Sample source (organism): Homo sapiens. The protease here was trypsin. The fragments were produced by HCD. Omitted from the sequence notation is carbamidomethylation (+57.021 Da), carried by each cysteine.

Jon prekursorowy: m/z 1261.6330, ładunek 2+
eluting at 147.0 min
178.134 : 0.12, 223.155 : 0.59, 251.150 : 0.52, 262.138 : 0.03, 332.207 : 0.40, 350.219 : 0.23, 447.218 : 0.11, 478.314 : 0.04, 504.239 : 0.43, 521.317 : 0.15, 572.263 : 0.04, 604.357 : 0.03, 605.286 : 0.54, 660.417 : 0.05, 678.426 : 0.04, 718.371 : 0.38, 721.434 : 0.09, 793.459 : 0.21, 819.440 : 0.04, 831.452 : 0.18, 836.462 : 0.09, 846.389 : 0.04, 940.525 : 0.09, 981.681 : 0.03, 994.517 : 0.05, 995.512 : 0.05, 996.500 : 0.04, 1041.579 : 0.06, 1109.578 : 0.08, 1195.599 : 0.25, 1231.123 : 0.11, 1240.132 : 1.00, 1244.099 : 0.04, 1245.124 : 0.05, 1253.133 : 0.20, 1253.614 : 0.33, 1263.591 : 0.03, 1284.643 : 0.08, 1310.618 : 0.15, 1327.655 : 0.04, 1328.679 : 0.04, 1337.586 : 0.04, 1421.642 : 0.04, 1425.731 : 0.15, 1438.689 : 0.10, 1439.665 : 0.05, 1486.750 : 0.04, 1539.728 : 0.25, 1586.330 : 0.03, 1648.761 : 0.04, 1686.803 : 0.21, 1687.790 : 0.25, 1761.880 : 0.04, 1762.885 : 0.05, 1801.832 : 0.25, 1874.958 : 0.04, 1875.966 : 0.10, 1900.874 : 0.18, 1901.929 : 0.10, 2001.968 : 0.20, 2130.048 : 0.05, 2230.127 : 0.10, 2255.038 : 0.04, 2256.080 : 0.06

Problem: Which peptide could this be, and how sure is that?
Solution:
1) HIVK[Carbamyl]TVDFTQDSNYLLTGGQDK	0.95

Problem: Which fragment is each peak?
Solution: 223.155: a2 | 251.150: b2 | 262.138: y2 | 332.207: b3-H2O | 350.219: b3 | 447.218: y4 | 504.239: y5 | 521.317: b4 | 604.357: b5-H2O | 605.286: y6 | 718.371: y7 | 721.434: b6 | 819.440: b7-NH3 | 831.452: y8 | 836.462: b7 | 846.389: b14 2+ | 994.517: y9 | 995.512: y9 13C | 1195.599: y11 | 1253.133: prec-NH3 2+ | 1310.618: y12 | 1327.655: b11 | 1421.642: y13-NH3 | 1438.689: y13 | 1539.728: y14 | 1686.803: y15 | 1801.832: y16 | 1900.874: y17 | 2001.968: y18 | 2255.038: y20-NH3